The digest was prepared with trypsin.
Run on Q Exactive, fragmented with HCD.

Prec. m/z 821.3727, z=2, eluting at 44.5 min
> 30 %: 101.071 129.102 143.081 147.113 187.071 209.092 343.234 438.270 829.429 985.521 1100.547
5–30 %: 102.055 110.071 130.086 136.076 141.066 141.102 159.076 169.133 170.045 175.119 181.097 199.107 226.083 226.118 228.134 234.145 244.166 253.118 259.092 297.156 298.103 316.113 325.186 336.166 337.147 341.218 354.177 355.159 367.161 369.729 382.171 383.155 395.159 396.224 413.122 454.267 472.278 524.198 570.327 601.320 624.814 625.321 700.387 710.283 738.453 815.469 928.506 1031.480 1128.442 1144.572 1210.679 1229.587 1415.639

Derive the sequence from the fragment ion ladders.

The precursor appears at m/z 821.3727 with charge 2+; its neutral mass is 1640.731 Da.

y ions read from the C-terminal end; the starting point is water plus a proton (19.018):
y1 147.113: +128.095 = K
y3 343.234: +196.121 = a mass that would fit P + V
y4 472.278: +129.044 = E
y5 601.320: +129.042 = E
y6 700.387: +99.067 = V
y7 829.429: +129.042 = E
y8 928.506: +99.077 = V
y9 985.521: +57.015 = G
y10 1100.547: +115.026 = D
y11 1229.587: +129.040 = E
Remaining mass between the last y ion and MH+: 412.15 = residues left unassigned

Sequence with mass gaps: [gap 412.15]EDGVEVEE[gap 196.121]K.

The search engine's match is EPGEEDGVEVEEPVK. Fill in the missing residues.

- EPGE: calculated 412.159, observed 412.15
- PV: calculated 196.121, observed 196.121
Whole peptide: calculated 1640.742 Da, measured 1640.731.

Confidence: 90%
Matched peaks: a1 = 102.06, y1-H2O = 129.10, y1-NH3 = 130.09, y1 = 147.11, a2 = 199.11, b2-H2O = 209.09, int. GEE-H2O = 298.10, int. GEE = 316.11, y3 = 343.23, b4-H2O = 395.16, y4-H2O = 454.27, y4 = 472.28, b5-H2O = 524.20, y5 = 601.32, y6 = 700.39, y7 = 829.43, y8 = 928.51, y9 = 985.52, y10 = 1100.55, y11 = 1229.59